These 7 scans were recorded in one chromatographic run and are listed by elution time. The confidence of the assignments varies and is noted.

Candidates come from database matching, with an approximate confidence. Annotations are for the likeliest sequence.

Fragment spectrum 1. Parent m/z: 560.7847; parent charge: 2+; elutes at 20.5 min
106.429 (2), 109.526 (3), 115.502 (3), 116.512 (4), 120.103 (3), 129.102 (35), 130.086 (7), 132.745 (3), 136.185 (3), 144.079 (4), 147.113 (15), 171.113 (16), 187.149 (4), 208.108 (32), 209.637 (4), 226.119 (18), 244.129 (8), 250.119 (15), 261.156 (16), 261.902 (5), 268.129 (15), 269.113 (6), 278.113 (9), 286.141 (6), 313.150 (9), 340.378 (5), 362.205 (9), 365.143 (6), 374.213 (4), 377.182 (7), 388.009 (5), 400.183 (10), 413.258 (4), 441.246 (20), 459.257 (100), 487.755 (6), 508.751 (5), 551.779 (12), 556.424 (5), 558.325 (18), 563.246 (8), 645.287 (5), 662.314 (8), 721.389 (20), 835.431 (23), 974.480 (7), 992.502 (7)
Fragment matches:
129.102  y1-H2O
130.086  y1-NH3
147.113  y1
244.129  y2-NH3
250.119  internal NY-CO
261.156  y2
268.129  b2-H2O
269.113  b2-NH3
278.113  internal NY
286.141  b2
313.150  internal PTN
362.205  y3
377.182  internal NYV
400.183  b3
441.246  y4-H2O
459.257  y4
551.779  precursor-H2O^2
558.325  y5
563.246  b4
645.287  b5-NH3
662.314  b5
721.389  y6
835.431  y7
Peptide matches:
- [+42.0106]-DKNYVPTNK [strong, 90%]

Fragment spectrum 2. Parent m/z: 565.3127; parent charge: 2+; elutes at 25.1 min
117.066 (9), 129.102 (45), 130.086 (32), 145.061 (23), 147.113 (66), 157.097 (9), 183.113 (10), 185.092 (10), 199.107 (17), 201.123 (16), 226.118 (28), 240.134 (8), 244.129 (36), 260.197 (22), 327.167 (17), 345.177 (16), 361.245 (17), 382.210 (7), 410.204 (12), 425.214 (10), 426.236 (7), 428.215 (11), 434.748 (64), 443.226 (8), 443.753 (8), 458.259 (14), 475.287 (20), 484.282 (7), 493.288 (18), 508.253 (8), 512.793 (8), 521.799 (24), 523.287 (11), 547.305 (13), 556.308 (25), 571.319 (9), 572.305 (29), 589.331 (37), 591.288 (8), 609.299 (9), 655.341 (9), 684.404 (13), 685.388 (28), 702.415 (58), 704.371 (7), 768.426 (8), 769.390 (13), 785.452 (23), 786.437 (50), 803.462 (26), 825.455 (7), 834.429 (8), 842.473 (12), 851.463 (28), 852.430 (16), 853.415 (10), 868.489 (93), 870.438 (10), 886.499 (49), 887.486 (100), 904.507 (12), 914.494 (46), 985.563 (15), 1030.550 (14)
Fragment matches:
117.066  a2
129.102  y1-H2O
130.086  y1-NH3
145.061  b2
147.113  y1
157.097  internal GV
183.113  internal VT-H2O
185.092  internal TT[-18.0106]
201.123  internal VT
226.118  b3-H2O
244.129  b3
260.197  y2
327.167  b4-H2O
345.177  b4
361.245  y3
410.204  b5-H2O
425.214  internal T[-18.0106]LNN
428.215  b5
434.748  y8-H2O^2
443.226  internal LNNT
443.753  y8^2
458.259  y4-NH3
475.287  y4
484.282  y9-H2O^2
493.288  y9^2
512.793  y10-H2O^2
521.799  y10^2
523.287  b6-H2O
556.308  precursor-H2O^2
571.319  y5-H2O
572.305  y5-NH3
589.331  y5
655.341  b7
684.404  y6-H2O
685.388  y6-NH3
702.415  y6
768.426  y7-NH3
769.390  b8
785.452  y7
868.489  y8-H2O
870.438  b9
886.499  y8
985.563  y9
Peptide matches:
- SGVTT[-18.0106]LNNTIK [moderate, 80%]
- SGVT[-18.0106]TLNNTIK [very weak, 10%]
Localization is not certain.

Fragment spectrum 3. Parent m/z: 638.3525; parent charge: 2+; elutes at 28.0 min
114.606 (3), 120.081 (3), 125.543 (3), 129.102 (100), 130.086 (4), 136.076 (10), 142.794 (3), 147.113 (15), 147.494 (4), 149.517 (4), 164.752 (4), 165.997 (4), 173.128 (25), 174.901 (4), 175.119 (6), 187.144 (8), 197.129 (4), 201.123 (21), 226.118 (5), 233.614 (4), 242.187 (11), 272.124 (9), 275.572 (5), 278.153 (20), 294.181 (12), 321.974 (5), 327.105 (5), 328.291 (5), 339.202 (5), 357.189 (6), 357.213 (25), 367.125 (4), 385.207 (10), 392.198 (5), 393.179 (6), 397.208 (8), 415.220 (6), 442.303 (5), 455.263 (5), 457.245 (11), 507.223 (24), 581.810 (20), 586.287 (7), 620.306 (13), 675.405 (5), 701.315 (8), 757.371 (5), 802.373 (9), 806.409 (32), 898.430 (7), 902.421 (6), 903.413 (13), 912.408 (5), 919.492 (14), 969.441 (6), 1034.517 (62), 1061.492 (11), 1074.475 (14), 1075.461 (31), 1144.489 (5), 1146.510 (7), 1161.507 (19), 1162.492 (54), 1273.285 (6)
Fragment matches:
129.102  y1-H2O
130.086  y1-NH3
147.113  y1
242.187  b2
278.153  y2
339.202  b3-H2O
357.213  b3
392.198  y3
415.220  internal DISV
507.223  y4
581.810  y10^2
620.306  y5
806.409  y7
919.492  y8
1034.517  y9
Peptide matches:
- IKDISVIN[+0.9840]NMK [weak, 50%]
- IKDISVINN[+0.9840]MK [weak, 45%]
Localization is not certain.

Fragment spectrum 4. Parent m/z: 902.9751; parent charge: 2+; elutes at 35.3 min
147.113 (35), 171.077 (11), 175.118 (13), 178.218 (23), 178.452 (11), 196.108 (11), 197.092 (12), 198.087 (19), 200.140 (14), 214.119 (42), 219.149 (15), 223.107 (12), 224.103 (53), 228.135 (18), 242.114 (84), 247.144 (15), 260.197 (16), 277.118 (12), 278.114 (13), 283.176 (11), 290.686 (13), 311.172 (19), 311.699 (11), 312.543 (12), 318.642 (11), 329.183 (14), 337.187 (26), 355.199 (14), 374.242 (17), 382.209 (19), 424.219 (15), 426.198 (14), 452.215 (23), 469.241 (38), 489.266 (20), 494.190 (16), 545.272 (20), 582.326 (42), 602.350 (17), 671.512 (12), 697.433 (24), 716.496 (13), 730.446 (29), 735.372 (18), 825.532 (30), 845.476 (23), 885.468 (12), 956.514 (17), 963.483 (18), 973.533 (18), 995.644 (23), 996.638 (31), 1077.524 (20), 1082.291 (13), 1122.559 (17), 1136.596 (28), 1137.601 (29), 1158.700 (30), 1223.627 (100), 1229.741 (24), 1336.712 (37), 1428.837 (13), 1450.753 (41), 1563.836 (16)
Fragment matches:
147.113  y1
200.140  internal LN-CO
214.119  a2
224.103  b2-H2O
228.135  internal LN
242.114  b2
260.197  y2
311.172  internal TLN-H2O
329.183  internal TLN
337.187  b3-H2O
355.199  b3
374.242  y3
452.215  b4-NH3
469.241  b4
489.266  y4
494.190  internal SYQD
582.326  b5
602.350  y5
730.446  y6
845.476  y7
956.514  y8-NH3
973.533  y8
1136.596  y9
1137.601  y9 M+1
1223.627  y10
1336.712  y11
1450.753  y12
1563.836  y13
Peptide matches:
- [+26.0157]-NTLNLSYQDKIDNIK [strong, 90%]

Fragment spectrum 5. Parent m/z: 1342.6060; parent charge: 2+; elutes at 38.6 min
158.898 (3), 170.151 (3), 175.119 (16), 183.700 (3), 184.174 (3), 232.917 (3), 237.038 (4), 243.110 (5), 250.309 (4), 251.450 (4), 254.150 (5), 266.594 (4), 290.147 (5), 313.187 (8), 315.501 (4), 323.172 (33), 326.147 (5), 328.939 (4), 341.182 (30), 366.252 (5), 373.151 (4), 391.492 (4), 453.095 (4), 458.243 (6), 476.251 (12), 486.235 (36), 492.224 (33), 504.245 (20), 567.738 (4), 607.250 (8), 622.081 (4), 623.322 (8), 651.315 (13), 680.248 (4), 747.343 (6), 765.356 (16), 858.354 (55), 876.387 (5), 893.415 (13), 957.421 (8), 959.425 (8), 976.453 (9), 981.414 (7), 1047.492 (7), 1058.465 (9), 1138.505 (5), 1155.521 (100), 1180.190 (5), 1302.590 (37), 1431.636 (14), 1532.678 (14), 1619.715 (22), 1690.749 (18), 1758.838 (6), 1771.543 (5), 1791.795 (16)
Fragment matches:
175.119  y1
243.110  internal NQ
254.150  b3
290.147  y2
313.187  a4
323.172  b4-H2O
341.182  b4
476.251  a5
486.235  b5-H2O
492.224  y4
504.245  b5
607.250  y5
623.322  a6
651.315  b6
747.343  b7-H2O
765.356  b7
858.354  y8
876.387  b8-NH3
893.415  b8
957.421  y9
976.453  b9-H2O
1047.492  b10-H2O
1058.465  y10
1138.505  y11-NH3
1155.521  y11
1302.590  y12
1431.636  y13
1532.678  y14
1619.715  y15
1690.749  y16
1791.795  y17
Peptide matches:
- [+26.0157]-LGGSYFNQTASTEFPTVGGHDAMDR [strong, 90%]

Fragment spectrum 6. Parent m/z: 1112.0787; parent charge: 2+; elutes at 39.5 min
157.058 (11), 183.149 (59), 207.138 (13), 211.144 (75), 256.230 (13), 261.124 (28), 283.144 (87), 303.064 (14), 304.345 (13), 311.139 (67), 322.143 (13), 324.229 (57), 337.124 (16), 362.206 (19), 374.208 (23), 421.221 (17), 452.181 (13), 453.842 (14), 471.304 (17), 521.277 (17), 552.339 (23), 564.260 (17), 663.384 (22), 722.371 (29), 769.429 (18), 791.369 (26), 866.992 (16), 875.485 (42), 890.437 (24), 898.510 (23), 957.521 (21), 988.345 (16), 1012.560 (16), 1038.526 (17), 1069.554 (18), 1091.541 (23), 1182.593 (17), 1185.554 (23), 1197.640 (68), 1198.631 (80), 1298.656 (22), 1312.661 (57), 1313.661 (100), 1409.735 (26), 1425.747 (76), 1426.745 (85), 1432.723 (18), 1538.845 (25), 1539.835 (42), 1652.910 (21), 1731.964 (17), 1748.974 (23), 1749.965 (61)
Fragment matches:
283.144  a2
311.139  b2
324.229  internal PII
374.208  internal YPI
471.304  y4
552.339  internal PIIID
875.485  y16^2
898.510  y8
1012.560  y9
1038.526  y18^2
1198.631  y11
1313.661  y12
1409.735  y13-NH3
1426.745  y13
1539.835  y14
1652.910  y15
1731.964  y16-H2O
1749.965  y16
Peptide matches:
- FYYPIIIDGQ[+0.9840]NANIERPAK [moderate, 80%]
- FYYPIIIDGQN[+0.9840]ANIERPAK [very weak, 10%]
Localization is not certain.

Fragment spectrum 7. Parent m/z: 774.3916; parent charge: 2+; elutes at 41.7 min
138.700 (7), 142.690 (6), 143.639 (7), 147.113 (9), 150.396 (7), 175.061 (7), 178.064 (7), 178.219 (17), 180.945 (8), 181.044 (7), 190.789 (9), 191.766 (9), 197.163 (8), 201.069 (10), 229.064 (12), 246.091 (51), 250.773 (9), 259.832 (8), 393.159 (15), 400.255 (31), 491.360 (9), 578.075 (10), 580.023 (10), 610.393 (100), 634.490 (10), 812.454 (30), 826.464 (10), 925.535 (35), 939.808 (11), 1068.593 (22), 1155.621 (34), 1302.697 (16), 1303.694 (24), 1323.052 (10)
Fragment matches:
147.113  y1
229.064  b2-NH3
246.091  b2
393.159  b3
400.255  y4
610.393  y6
812.454  y8
925.535  y9
1068.593  y10
1155.621  y11
1302.697  y12
1303.694  y12 M+1
Peptide matches:
- MNFSE[+14.0157]LSDPLGPVK [strong, 90%]

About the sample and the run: Sample origin: Flavobacterium johnsoniae UW101. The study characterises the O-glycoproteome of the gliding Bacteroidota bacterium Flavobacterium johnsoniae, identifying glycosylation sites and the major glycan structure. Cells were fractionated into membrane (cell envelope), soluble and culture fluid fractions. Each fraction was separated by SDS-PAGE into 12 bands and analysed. The sample: strain: UW101; extract: SDS-PAGE gel bands, trypsin digest. Digestion was done with trypsin. The instrument in this experiment was Orbitrap Fusion Lumos.